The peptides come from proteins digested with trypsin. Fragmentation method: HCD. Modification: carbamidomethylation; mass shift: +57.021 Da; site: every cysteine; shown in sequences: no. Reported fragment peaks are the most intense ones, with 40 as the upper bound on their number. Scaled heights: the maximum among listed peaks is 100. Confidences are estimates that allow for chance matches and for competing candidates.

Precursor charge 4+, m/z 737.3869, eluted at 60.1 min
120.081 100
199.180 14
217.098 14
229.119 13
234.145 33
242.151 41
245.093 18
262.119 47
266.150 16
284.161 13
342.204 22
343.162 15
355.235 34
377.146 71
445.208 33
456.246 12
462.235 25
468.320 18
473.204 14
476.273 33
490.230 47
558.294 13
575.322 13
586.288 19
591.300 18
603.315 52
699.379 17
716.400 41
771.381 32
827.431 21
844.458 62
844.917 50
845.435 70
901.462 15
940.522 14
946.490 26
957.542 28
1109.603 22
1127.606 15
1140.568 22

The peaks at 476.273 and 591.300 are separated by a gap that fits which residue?
The step is 115.027; aspartate (D) has residue mass 115.027 and matches it.

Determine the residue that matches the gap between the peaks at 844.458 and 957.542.
That is a gap of 113.084, so it matches leucine or isoleucine (L/I) (residue mass 113.084).

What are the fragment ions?
- y2, 234.145
- y4, 476.273
- y5, 591.300
- y9, 946.490
- y11, 1140.568
- y15^2+, 771.381
- y16^2+, 844.917
- y17^2+, 901.462
- b2, 262.119
- b3, 377.146
- b4, 490.230
- b5, 603.315
- b6, 716.400
- b7, 844.458
- b8, 957.542
- b2-NH3, 245.093
- b4-NH3, 473.204
- b5-NH3, 586.288
- b6-NH3, 699.379
- b7-NH3, 827.431
- b8-NH3, 940.522
- b10-H2O, 1127.606
- a4, 462.235
- a5, 575.322
- internal DI, 229.119
- internal LQ, 242.151
- internal DIL, 342.204
- internal NDI, 343.162
- internal LLQ, 355.235
- internal NDIL, 456.246
- internal ILLQ, 468.320
- immonium F, 120.081

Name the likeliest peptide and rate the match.
FNDILLQLSTLFSSVQGHGNAIDEISK - high, 99%

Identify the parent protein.
Macrophage scavenger receptor types I and II (MSR1, P21757), residues 152 to 178.

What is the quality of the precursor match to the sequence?
m/z calculated: 737.3856. Resulting error: +1.7 ppm.

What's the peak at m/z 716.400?
m/z 716.400 is labelled b6, which refers to the first 6 residues (FNDILL), charge 1+.